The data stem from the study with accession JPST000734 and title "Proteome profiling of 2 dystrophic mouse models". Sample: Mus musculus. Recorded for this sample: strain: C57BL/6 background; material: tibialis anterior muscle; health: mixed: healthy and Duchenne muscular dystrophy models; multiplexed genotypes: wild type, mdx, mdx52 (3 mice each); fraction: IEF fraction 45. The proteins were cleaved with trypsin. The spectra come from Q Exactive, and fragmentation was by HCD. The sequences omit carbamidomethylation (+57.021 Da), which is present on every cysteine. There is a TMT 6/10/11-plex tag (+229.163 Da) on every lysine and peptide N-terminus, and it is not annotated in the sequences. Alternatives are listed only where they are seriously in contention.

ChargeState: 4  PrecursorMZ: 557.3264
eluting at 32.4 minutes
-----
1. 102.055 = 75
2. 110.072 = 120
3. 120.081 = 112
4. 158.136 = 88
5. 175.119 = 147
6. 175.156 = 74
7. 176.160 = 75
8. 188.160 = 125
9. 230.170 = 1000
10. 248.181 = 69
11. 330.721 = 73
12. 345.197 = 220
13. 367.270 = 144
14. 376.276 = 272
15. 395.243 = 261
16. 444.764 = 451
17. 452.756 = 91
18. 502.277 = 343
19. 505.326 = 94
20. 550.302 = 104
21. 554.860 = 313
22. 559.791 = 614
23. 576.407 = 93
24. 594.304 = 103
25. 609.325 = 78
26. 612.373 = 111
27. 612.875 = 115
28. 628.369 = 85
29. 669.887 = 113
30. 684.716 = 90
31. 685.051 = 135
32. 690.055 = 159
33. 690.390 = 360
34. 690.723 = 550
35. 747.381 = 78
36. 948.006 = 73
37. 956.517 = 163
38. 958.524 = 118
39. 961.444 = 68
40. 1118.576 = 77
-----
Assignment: DKADDDVFEKK (very high, 99%)
Elemental formula: C88[13C]16H168N18[15N]4O30
Monoisotopic mass: 2225.2715 Da
Share of listed intensity explained: 57%
Backbone bonds with an ion: 7 of 10
Source protein: Eukaryotic translation initiation factor 4 gamma 3 (Eif4g3, Q80XI3)
Location: 843-853
Residues whose order the peaks leave open: K2-D4, F8-E9
Labelled peaks:
y1: 376.276
y2++: 367.270
y4++: 505.326
y5++: 554.860
y6++: 612.373
y7++: 669.887
b1: 345.197
b4++: 444.764
b5++: 502.277
b6: 1118.576
b6++: 559.791
b7++: 609.325
b9++: 747.381
imm(E): 102.055
imm(F): 120.081
intact tag: 230.170
y6++ M+1: 612.875